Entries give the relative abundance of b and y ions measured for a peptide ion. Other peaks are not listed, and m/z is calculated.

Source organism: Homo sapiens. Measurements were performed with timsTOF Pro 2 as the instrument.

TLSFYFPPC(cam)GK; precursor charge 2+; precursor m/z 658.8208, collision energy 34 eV
{302.171, 33%} = b3
{364.165, 20%} = y3
{461.218, 19%} = y4
{558.270, 100%} = y5
{612.303, 25%} = b5
{705.339, 21%} = y6
{868.402, 25%} = y7
{1015.471, 15%} = y8
{1102.503, 9%} = y9

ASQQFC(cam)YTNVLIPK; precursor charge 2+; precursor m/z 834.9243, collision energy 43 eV
{357.250, 32%} = y3
{470.334, 57%} = y4
{562.262, 33%} = b5
{683.445, 22%} = y6
{722.293, 15%} = b6
{784.493, 100%} = y7
{885.356, 26%} = b7
{947.556, 33%} = y8
{1100.447, 29%} = b9
{1107.587, 50%} = y9
{1382.714, 21%} = y11

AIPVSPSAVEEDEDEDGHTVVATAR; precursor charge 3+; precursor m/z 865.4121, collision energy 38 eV
{347.204, 59%} = y3
{418.241, 34%} = y4
{427.746, 62%} = y8++
{468.282, 49%} = b5
{513.770, 67%} = y10++
{517.309, 42%} = y5
{578.291, 56%} = y11++
{616.378, 16%} = y6
{717.425, 35%} = y7
{854.484, 36%} = y8
{886.882, 67%} = y16++
{911.506, 31%} = y9
{936.416, 59%} = y17++
{971.935, 38%} = y18++
{1015.451, 66%} = y19++
{1026.533, 25%} = y10
{1063.977, 61%} = y20++
{1107.493, 100%} = y21++
{1157.027, 51%} = y22++
{1205.554, 83%} = y23++